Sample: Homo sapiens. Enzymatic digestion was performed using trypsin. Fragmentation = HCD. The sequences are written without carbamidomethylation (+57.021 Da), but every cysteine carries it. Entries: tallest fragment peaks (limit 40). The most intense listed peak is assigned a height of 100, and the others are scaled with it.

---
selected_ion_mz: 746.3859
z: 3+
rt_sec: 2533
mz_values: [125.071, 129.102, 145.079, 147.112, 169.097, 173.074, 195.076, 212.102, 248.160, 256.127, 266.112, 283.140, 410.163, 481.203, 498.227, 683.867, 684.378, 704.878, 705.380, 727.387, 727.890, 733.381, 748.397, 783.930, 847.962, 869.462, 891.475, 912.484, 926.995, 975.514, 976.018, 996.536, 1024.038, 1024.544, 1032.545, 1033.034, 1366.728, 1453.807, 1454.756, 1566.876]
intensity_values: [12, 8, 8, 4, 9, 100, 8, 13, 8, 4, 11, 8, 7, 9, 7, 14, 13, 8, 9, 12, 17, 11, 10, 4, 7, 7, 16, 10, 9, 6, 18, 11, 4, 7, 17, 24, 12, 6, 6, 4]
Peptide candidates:
1) [+42.0106]-MNPASGALSPLPRPNGTANTTK, probability 0.90
Calculated mass: 2236.1270 Da | Matched intensity: 34% | From protein: AMMECR1-like protein (AMMECR1L, Q6DCA0) | Residues: 79-100 | Protein's organism: Homo sapiens | Observed mass: 2236.136 Da | Stretches of unproven order: G6-A7, P10-T20
Assignments:
- y21^2, 1032.545
- y14^2 M+1, 727.890
- y18^2, 891.475
- y13^2, 683.867
- y14^2, 727.387
- y13, 1366.728
- y19^2, 926.995
- y2, 248.160
- y1-H2O, 129.102
- int. NPA, 283.140
- y21-NH3^2 M+1, 1024.544
- y17^2, 847.962
- y20^2, 975.514
- y15^2, 783.930
- y21-NH3^2, 1024.038
- y1, 147.112
- y15, 1566.876
- int. PAS, 256.127